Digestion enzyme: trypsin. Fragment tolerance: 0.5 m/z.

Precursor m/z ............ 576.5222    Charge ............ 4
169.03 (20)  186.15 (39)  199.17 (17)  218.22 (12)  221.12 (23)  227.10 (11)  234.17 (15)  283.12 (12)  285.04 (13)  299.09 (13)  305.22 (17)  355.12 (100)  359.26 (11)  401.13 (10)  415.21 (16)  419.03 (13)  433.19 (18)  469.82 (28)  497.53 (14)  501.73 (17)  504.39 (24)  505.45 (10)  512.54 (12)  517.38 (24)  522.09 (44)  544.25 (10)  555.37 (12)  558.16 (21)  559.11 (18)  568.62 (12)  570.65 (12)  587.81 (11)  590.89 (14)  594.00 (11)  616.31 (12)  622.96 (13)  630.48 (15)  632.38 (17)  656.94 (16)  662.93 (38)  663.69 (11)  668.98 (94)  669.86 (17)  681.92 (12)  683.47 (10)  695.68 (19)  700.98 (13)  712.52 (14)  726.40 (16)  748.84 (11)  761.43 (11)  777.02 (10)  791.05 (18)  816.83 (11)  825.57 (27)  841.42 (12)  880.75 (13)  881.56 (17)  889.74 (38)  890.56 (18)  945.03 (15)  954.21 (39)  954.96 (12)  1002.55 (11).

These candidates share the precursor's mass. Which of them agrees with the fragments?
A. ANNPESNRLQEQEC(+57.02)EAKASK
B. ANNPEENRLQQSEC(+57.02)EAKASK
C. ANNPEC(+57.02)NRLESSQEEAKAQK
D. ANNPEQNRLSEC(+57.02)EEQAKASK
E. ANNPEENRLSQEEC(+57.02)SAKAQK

Candidate D, ANNPEQNRLSEC(+57.02)EEQAKASK.

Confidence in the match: 0.99
Assigned peaks:
mz,ion
186.15,b2
234.17,y2
283.12,b3-NH3
305.22,y3
433.19,y4
504.39,y5
505.45,y5 13C
632.38,y6
668.98,y17^3
761.43,y7
825.57,y14^2
889.74,y15^2
954.21,y16^2
1002.55,y17^2